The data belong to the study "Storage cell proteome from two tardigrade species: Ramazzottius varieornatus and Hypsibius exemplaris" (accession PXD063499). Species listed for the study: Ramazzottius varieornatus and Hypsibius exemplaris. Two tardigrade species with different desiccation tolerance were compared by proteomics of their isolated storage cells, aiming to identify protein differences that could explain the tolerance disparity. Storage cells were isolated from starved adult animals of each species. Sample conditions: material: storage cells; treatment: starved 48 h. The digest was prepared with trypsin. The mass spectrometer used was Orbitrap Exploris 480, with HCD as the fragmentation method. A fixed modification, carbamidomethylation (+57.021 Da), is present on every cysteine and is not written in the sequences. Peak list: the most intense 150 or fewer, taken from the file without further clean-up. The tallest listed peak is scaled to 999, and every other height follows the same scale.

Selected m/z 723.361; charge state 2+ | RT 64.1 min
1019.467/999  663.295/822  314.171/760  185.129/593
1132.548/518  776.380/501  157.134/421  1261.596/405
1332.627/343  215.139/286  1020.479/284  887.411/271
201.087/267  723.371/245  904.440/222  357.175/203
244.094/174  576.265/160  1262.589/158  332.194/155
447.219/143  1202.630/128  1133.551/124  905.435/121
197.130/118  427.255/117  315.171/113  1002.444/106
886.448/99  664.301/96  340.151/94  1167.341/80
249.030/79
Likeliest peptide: IAELDQLSEDNAK
Probability: 0.99
Elemental formula: C60H100N16O25; Bonds covered: 10 of 12; Species: Ramazzottius varieornatus; Measured neutral mass: 1444.707 Da
Ions assigned: 332.194 = y3, 447.219 = y4, 576.265 = y5, 663.295 = y6, 776.380 = y7, 904.440 = y8, 1019.467 = y9, 1132.548 = y10, 1261.596 = y11, 1332.627 = y12, 185.129 = b2, 314.171 = b3, 427.255 = b4, 887.411 = y8-17, 1002.444 = y9-17, 157.134 = a2, 201.087 = AE internal, 244.094 = DQ internal, 357.175 = LDQ internal, 315.171 = b3 13C, 664.301 = y6 13C, 1133.551 = y10 13C, 1262.589 = y11 13C